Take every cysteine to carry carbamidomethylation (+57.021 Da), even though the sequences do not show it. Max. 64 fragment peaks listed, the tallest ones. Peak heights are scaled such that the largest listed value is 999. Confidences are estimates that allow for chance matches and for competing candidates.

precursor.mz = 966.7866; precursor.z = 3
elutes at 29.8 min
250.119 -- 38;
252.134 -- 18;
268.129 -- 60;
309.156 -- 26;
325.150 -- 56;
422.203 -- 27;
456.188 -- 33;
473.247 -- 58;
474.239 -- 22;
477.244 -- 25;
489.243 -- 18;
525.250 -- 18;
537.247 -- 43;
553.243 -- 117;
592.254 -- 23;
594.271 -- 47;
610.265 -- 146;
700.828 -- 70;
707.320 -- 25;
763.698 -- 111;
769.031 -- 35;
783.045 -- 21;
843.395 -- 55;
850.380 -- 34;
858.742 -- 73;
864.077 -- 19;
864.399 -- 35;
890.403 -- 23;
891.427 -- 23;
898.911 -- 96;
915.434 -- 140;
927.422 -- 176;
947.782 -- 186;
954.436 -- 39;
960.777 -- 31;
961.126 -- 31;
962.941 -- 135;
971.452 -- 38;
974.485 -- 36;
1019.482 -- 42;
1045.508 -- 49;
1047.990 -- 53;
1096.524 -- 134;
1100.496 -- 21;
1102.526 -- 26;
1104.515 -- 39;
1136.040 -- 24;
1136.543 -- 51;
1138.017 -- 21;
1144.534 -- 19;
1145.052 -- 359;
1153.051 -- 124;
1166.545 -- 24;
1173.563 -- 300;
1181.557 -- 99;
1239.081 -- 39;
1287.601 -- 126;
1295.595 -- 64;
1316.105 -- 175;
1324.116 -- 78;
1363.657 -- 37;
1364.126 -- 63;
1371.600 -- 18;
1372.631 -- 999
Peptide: GPP(+15.99)GPMGPPGLAGPP(+15.99)GESGREGAP(+15.99)GAEGSPGR
ID confidence: 0.55
Runners-up: GPP(+15.99)GPMGPPGLAGPP(+15.99)GESGREGAPGAEGSP(+15.99)GR (0.15)
Observed mass: 2897.338 Da
Peak identities under the best match:
| m/z | ion |
|---|---|
| 473.247 | y5 |
| 843.395 | y9 |
| 971.452 | y11 |
| 1100.496 | y12 |
| 700.828 | y15²⁺ |
| 850.380 | y18²⁺ |
| 898.911 | y19²⁺ |
| 927.422 | y20²⁺ |
| 962.941 | y21²⁺ |
| 1019.482 | y22²⁺ |
| 1047.990 | y23²⁺ |
| 1096.524 | y24²⁺ |
| 1145.052 | y25²⁺ |
| 1173.563 | y26²⁺ |
| 1239.081 | y27²⁺ |
| 1287.601 | y28²⁺ |
| 1316.105 | y29²⁺ |
| 1372.631 | y30²⁺ |
| 947.782 | y31³⁺ |
| 268.129 | b3 |
| 325.150 | b4 |
| 422.203 | b5 |
| 553.243 | b6 |
| 610.265 | b7 |
| 707.320 | b8 |
| 974.485 | b11 |
| 1045.508 | b12 |
| 1102.526 | b13 |
| 954.436 | y11-NH3 |
| 890.403 | y19-NH3²⁺ |
| 1136.040 | y25-H2O²⁺ |
| 1364.126 | y30-NH3²⁺ |
| 250.119 | b3-H2O |
| 592.254 | b7-H2O |
| 1104.515 | b25-H2O²⁺ |
| 525.250 | a6 |
| 960.777 | p-H2O³⁺ |
| 252.134 | int(GPP) |
| 309.156 | int(GPPG) |
| 456.188 | int(P(+15.99)GPMG) |
| 537.247 | int(PMGPPG) |
| 1136.543 | y25-H2O²⁺ 13C |

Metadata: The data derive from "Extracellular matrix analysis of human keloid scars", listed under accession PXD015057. Sample: Homo sapiens. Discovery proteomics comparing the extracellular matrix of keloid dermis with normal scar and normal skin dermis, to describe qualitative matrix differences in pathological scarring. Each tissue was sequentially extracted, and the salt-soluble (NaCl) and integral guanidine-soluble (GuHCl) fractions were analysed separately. Sample conditions: material: dermis (de-epithelialized skin); extract: 4 M guanidine hydrochloride (integral ECM fraction). Cleaved with trypsin. Measured on Q Exactive.